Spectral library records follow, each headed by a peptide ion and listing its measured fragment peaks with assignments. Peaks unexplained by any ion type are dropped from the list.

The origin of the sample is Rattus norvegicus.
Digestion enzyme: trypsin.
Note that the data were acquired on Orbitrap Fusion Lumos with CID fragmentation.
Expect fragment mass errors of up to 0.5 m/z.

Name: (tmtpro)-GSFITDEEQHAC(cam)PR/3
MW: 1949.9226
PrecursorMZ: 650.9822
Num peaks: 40
272.17 30 y2+
320.73 25 y5++
421.22 8 a2+
432.18 64 y3+
433.08 10 y3+ isotope
440.30 11 y7-H2O++
449.27 12 b2+ or y7++
503.22 100 y4+
513.89 37 y8++
571.16 13 y9++
596.31 65 b3+
597.31 14 b3+ isotope
612.93 9 y10-H2O++
621.87 24 y10++
640.31 79 y5+
641.50 23 y5+ isotope
645.05 26 precursor-H2O+++
709.41 65 b4+
710.53 24 b4+ isotope
716.03 11 b10-H2O++
724.98 68 b10++
760.46 62 b11++
768.39 41 y6+
769.36 12 y6+ isotope
810.51 29 b5+
811.49 10 b5+ isotope
840.56 75 b12++
889.04 9 b13++
897.56 48 y7+ or a6+
925.50 67 b6+
926.48 17 b6+ isotope
1026.43 15 y8+
1054.52 21 b7+
1141.45 12 y9+
1142.52 7 y9+ isotope
1183.54 20 b8+
1184.58 8 b8+ isotope
1242.51 12 y10+
1311.60 25 b9+
1312.67 9 b9+ isotope
Match probability: 99%

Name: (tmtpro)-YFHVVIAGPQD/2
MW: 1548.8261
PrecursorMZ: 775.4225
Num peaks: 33
244.15 4 y2-H2O+
342.15 7 y3-NH3+
359.19 42 y3+
398.23 4 y4-H2O+
416.19 34 y4+
468.28 5 b1+
475.85 26 b5++
487.23 30 y5+
532.43 21 b6++
567.90 19 b7++
596.41 18 b8++
600.32 31 y6+
601.33 5 y6+ isotope
615.37 10 b2+
644.85 4 b9++
699.46 15 y7+
700.44 4 y7+ isotope
709.00 53 b10++
752.40 15 b3+
766.64 16 precursor-H2O++
823.52 4 a4+
851.49 38 b4+
852.50 6 b4+ isotope
922.57 3 a5+
950.54 75 b5+
951.56 11 b5+ isotope
1035.65 4 a6+
1063.65 100 b6+
1064.66 19 b6+ isotope
1134.68 79 b7+
1135.65 17 b7+ isotope
1191.69 52 b8+
1192.72 11 b8+ isotope
Match probability: 99%

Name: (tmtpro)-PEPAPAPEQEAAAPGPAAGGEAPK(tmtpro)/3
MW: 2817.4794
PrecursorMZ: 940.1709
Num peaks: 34
451.33 9 y1+
531.35 9 b2+
548.39 65 y2+
549.35 17 y2+ isotope
551.54 12 y9++
619.49 26 y3+
620.47 7 y3+ isotope
628.37 100 b3+
663.88 20 y12++
676.03 23 b10++
699.49 31 y13++ or b4+
711.60 53 b11++
747.11 93 b12++
782.68 62 b13++
805.48 11 y5+
806.49 5 y5+ isotope
850.71 19 b15-H2O++
862.53 27 y6+
867.52 44 b6+
868.52 19 b6+ isotope
976.77 7 y18++
979.29 7 b18++
1093.62 5 b8+
1101.62 16 y9+
1102.63 9 y9+ isotope
1158.69 5 y10+
1255.75 97 y11+
1256.72 71 y11+ isotope
1326.73 5 y12+
1327.78 5 y12+ isotope
1492.82 14 b12+
1493.79 13 b12+ isotope
1563.82 67 b13+
1564.82 73 b13+ isotope
Match probability: 99%